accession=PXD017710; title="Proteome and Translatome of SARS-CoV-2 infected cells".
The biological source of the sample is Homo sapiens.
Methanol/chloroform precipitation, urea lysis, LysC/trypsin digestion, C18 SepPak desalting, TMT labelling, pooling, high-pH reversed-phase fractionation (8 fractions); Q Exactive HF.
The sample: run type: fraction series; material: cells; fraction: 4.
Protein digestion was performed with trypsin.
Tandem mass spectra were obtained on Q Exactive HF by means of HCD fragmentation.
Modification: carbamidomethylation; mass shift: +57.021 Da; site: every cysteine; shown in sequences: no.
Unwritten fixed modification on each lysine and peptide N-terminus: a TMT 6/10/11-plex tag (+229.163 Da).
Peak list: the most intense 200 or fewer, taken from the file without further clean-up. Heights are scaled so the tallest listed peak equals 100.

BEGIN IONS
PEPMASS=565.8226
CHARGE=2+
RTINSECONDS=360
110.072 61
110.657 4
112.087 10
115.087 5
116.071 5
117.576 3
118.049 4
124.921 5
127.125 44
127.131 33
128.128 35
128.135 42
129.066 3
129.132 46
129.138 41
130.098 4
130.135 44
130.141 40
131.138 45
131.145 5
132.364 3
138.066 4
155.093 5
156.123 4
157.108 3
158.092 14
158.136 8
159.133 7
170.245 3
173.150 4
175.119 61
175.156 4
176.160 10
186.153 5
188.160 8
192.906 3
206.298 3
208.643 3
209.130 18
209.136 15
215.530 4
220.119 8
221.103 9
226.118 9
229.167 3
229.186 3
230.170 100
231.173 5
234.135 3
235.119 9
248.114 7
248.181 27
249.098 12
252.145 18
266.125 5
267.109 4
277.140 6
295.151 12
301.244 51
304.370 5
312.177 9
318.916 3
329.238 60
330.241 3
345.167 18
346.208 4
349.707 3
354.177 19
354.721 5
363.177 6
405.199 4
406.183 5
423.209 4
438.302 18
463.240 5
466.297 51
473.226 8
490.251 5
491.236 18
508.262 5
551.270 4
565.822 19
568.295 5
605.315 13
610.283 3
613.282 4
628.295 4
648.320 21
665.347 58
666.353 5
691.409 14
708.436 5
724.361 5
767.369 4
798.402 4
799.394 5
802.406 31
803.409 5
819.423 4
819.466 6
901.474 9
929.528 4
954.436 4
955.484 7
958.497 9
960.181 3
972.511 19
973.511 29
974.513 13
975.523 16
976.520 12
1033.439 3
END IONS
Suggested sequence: VHPQQHR
Conf.: near certain, 99%
Modifications: only the fixed ones; Chemical formula: C46[13C]4H80N17[15N]O12; Calculated mass: 1129.6308 Da; Precursor error: -0.1 ppm; Matched intensity: 69%; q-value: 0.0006; Source protein: Isoform 4 of E3 ubiquitin-protein ligase NEDD4 (NEDD4, P46934-4)
Assignments:
mz,ion
110.072,imm. H
112.087,imm. R-NH3
127.125,tag reporter
127.131,tag reporter
128.128,tag reporter
128.135,tag reporter
129.132,tag reporter
129.138,tag reporter
130.135,tag reporter
130.141,tag reporter
131.138,tag reporter
131.145,tag reporter
157.108,y1-H2O
158.092,y1-NH3
175.119,y1
226.118,PQ internal
230.170,tag ion
231.173,tag ion+i
235.119,HP internal
266.125,QH internal
295.151,y2-NH3
301.244,a1
312.177,y2
329.238,b1
330.241,b1+i
346.208,b4(2+)
354.177,PQQ internal
363.177,HPQ internal
423.209,y3-NH3
438.302,a2
466.297,b2
491.236,HPQQ internal
551.270,y4-NH3
565.822,prec(2+)
568.295,y4
648.320,y5-NH3
665.347,y5
666.353,y5+i
691.409,b4
802.406,y6
803.409,y6+i
819.466,b5